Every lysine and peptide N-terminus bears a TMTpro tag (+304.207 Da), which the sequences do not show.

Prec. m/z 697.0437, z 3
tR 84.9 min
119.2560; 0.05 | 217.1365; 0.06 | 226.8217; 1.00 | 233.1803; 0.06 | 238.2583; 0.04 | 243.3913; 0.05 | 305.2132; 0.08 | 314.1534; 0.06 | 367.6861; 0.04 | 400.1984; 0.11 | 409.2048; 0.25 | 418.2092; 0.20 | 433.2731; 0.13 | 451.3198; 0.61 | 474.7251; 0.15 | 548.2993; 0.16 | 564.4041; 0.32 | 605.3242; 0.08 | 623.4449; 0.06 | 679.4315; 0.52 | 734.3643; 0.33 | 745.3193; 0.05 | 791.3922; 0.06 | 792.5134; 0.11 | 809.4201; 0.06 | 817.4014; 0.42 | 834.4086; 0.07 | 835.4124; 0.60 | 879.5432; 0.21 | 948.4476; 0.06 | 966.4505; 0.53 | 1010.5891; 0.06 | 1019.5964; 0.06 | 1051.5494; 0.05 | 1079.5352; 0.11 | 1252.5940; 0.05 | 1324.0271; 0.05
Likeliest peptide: GADGETMLMSLDIK [almost certain]
Precursor error: +0.0 ppm
Explained intensity: 63%
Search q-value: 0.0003
Species: Bdellovibrio bacteriovorus
Precursor neutral mass: 2088.109 Da
Fragment matches: [(305.2132, "tag ion"), (433.2731, "b2"), (451.3198, "y1"), (548.2993, "b3"), (564.4041, "y2"), (605.3242, "b4"), (679.4315, "y3"), (734.3643, "b5"), (792.5134, "y4"), (817.4014, "b6-H2O"), (835.4124, "b6"), (879.5432, "y5"), (948.4476, "b7-H2O"), (966.4505, "b7"), (1010.5891, "y6"), (1079.5352, "b8")]

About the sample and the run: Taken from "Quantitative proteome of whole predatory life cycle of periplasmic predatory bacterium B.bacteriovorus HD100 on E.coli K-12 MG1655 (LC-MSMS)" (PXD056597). The sample comes from Bdellovibrio bacteriovorus HD100. Conditions of this sample: strain: HD100 and K-12 MG1655; material: cell pellet; genotype: wild type; medium: Ca/HEPES buffer. Protein cleavage by trypsin. Run on Orbitrap Fusion Lumos.